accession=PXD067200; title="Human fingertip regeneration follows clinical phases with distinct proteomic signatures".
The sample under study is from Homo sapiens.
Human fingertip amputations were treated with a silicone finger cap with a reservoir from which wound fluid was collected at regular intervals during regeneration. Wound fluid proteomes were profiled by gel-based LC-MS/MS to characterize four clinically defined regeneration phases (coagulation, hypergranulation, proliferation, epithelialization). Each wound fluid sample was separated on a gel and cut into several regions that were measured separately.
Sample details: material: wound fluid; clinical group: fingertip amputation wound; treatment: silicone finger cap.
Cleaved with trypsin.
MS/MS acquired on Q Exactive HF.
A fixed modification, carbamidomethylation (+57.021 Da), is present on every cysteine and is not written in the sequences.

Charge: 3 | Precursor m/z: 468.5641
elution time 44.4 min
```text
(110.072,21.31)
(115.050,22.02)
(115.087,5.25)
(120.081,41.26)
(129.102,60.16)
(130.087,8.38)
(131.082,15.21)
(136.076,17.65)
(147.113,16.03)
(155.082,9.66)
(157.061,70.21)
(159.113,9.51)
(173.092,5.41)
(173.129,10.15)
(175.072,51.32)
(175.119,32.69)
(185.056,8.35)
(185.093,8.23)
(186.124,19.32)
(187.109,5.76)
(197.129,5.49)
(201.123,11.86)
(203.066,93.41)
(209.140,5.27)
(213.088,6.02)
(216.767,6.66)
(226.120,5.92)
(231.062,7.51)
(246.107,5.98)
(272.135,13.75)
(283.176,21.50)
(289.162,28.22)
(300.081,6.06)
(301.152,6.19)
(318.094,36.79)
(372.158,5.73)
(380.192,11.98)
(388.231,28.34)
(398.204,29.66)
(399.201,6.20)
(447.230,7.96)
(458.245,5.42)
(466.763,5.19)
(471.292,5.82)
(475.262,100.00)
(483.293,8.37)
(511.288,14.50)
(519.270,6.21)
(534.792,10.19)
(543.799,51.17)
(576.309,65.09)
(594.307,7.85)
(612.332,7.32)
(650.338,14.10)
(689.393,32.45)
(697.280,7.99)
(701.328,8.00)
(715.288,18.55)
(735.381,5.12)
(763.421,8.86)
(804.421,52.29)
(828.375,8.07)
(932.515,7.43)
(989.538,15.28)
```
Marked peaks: int(PG) = 155.082; int(SV-CO) = 159.113; a(2) = 175.072; y(1) = 175.119; b(2)-H2O = 185.056; int(DP-CO) = 185.093; int(GK) = 186.124; int(SV) = 187.109; b(2) = 203.066; int(DP) = 213.088; int(DD) = 231.062; y(2)-NH3 = 272.135; int(PGK) = 283.176; y(2) = 289.162; b(3)-H2O = 300.081; int(GKD) = 301.152; b(3) = 318.094; y(3) = 388.231; int(DPGK) = 398.204; y(8)++ = 466.763; y(4) = 475.262; int(PGKDL) = 511.288; y(10)-H2O++ = 534.792; y(10)++ = 543.799; y(5) = 576.309; int(PGKDLT) = 612.332; y(6) = 689.393; b(7)-H2O = 697.280; b(7) = 715.288; y(7) = 804.421; b(8) = 828.375; y(8) = 932.515; y(9) = 989.538
Proposed sequence: SDDPGKDLTSVNR 0.99
PTMs: none
Formula: C56H94N18O24
Precursor mass error: +1.2 ppm
Backbone bonds with an ion: 11 of 12
From protein: Spectrin beta chain, erythrocytic (SPTB, P11277)
Position in protein: 1404-1416
Measured neutral mass: 1402.670 Da